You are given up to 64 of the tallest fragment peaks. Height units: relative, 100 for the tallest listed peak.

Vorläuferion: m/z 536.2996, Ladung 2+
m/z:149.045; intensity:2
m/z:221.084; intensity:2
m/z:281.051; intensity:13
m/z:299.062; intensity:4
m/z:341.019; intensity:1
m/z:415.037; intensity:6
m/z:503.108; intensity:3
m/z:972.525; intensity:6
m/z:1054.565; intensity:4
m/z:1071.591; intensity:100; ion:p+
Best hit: REIRPNSTV 0.60 / none of these 0.40
Neutral mass: 1070.585 Da

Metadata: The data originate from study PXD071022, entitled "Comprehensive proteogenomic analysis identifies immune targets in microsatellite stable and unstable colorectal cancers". The sample comes from Homo sapiens. The sample: material: primary tumor tissue (large intestine); clinical group: mucinous adenocarcinoma; extract: HLA class I peptides (W6/32 immunoprecipitation). Measurement was carried out with no protease digestion. Acquisition instrument: Orbitrap Ascend.